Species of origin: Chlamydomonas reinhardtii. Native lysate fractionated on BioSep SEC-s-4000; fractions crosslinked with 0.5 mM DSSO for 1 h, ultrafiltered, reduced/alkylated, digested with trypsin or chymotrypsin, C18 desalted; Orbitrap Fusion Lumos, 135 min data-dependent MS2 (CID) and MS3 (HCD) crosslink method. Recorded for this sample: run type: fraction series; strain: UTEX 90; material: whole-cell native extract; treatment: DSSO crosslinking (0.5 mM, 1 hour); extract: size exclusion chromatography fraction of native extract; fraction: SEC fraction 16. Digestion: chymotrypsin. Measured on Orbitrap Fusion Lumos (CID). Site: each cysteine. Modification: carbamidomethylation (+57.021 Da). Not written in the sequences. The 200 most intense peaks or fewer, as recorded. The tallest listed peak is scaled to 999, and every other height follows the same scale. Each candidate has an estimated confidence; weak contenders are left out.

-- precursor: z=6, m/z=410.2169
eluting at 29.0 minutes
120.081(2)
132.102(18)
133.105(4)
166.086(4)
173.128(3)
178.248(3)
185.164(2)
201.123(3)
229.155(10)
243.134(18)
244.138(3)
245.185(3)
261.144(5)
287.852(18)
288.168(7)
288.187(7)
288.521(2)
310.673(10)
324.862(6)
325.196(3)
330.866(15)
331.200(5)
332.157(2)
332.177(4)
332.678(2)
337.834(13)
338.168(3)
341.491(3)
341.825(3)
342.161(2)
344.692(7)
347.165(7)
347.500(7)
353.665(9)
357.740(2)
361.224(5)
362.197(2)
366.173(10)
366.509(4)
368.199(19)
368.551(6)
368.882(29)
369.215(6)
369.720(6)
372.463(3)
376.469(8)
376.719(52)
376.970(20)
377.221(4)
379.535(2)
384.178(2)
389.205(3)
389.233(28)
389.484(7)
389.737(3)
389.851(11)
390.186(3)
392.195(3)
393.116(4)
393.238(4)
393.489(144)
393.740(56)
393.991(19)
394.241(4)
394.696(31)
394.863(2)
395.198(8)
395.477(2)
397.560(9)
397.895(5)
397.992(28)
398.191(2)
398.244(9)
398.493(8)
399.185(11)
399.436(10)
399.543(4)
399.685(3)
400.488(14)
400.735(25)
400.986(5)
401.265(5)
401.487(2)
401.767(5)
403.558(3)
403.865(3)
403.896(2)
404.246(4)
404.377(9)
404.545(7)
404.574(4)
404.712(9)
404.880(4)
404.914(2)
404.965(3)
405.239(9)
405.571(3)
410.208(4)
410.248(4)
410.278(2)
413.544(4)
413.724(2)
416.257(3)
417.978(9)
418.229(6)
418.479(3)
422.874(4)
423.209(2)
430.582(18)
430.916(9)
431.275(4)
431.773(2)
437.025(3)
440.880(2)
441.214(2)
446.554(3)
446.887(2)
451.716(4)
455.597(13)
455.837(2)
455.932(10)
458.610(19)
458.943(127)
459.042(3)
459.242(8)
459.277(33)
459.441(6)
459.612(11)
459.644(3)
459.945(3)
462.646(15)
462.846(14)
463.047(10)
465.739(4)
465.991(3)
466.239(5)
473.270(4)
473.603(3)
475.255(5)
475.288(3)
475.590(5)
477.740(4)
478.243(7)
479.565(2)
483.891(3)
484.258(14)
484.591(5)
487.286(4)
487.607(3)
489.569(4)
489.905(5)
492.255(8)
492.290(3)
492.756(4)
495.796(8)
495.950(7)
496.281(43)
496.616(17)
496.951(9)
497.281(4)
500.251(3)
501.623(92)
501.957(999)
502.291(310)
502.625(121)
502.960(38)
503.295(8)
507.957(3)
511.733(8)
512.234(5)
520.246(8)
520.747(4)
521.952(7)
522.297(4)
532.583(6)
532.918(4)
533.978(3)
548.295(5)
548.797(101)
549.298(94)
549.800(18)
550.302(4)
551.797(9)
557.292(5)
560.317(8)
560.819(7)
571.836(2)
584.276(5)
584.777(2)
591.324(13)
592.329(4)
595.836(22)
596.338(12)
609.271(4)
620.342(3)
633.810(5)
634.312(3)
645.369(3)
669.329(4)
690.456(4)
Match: SIRCRDNHGAVAEEALRRAKF, 75% / another sequence or form, 25%
Observed mass: 2455.258 Da
Fragment ions:
immonium F	120.081
y1	166.086
a2	173.128
b2	201.123
y7+++	287.852
y7+++ iso1	288.187
y7+++ iso2	288.521
y8+++	330.866
y8+++ iso1	331.200
b8+++	347.165
b8+++ iso1	347.500
b9+++	366.173
b9+++ iso1	366.509
b10+++	389.851
b10+++ iso1	390.186
b6++	394.696
b6++ iso1	395.198
y10+++	397.560
y10+++ iso1	397.895
b11+++	422.874
b11+++ iso1	423.209
y11+++	430.582
y11+++ iso1	430.916
y7++	431.275
y7++ iso1	431.773
b12+++	446.554
b12+++ iso1	446.887
b7++	451.716
y13+++	473.270
y13+++ iso1	473.603
y8-NH3++	487.286
b13+++	489.569
b13+++ iso1	489.905
y8++	495.796
b8-NH3++	511.733
b8-NH3++ iso1	512.234
b8++	520.246
b8++ iso1	520.747
b14+++	532.583
b14+++ iso1	532.918
y9++	560.317
y9++ iso1	560.819
b10++	584.276
b10++ iso1	584.777
y10++	595.836
y10++ iso1	596.338
b11++	633.810
b11++ iso1	634.312
y11++	645.369
b12++	669.329